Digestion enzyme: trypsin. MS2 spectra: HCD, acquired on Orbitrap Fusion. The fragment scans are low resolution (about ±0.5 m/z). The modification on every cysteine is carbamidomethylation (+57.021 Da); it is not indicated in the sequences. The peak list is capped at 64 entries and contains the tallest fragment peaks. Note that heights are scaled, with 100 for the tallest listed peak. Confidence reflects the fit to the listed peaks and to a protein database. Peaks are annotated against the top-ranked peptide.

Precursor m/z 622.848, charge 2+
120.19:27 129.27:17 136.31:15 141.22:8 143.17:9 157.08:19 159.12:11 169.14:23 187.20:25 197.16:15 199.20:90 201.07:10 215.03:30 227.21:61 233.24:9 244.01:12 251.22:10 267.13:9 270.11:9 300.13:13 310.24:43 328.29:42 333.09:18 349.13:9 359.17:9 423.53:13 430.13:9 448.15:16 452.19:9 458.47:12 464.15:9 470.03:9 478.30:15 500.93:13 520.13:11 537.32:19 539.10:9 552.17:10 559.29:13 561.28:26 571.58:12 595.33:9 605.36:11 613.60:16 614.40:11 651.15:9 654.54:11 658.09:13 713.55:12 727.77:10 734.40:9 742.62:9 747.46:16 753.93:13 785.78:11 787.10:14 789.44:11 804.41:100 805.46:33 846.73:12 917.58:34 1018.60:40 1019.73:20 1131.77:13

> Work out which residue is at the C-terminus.
Lysine, K.

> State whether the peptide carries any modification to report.
No, nothing to report.

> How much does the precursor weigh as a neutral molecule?
1243.681 Da; that is (m/z − 1.00728) times 2.

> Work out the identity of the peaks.
mz,ion
333.09,y3
448.15,y4
561.28,y5
747.46,y6
804.41,y7
917.58,y8
1018.60,y9
1131.77,y10
227.21,b2
328.29,b3
310.24,b3-H2O
199.20,a2
159.12,imm. W
805.46,y7 M+1
1019.73,y9 M+1

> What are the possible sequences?
LLTLGWLDGEK 0.99

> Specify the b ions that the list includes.
b2 and b3.

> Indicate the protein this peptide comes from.
ABC transporter ATP-binding protein (BK022_05955, A0A1S1P6Z4), residues 230 to 240 (not unique: other genes encoding it, 2).

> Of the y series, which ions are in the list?
y3, y4, y5, y6, y7, y8, y9 and y10.

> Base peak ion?
At m/z 804.41: y7, corresponding to the last 7 residues (GWLDGEK), charge 1+.